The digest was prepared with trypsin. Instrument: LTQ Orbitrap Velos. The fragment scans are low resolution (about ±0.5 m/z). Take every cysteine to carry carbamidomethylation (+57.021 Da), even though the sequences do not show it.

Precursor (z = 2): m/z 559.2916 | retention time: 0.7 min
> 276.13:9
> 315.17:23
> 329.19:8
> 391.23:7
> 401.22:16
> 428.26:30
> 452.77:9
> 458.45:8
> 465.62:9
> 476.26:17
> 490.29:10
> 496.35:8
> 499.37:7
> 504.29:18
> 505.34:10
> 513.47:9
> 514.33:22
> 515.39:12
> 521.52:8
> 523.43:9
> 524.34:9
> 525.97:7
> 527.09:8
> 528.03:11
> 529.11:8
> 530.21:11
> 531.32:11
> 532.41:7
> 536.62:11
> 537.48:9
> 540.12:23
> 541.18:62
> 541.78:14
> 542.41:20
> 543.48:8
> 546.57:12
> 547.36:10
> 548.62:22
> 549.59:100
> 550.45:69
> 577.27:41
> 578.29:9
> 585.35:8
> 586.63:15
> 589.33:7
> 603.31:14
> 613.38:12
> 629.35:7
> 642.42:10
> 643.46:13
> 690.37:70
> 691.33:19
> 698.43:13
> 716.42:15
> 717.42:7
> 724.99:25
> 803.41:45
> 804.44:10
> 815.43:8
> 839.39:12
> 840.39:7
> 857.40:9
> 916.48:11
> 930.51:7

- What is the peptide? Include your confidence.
  NSLLLTDDAR 99%

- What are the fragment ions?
  315.17 is b3 | 428.26 is b4 | 476.26 is y4 | 523.43 is b5-H2O | 577.27 is y5 | 578.29 is y5 13C | 642.42 is b6 | 690.37 is y6 | 691.33 is y6 13C | 803.41 is y7 | 804.44 is y7 13C | 916.48 is y8

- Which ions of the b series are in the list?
  b3, b4 and b6.

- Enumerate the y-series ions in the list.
  y4, y5, y6, y7 and y8.

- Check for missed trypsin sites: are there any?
  None were missed.

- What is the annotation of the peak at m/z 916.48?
  The ion at m/z 916.48 is y8, corresponding to the last 8 residues (LLLTDDAR), charge 1+.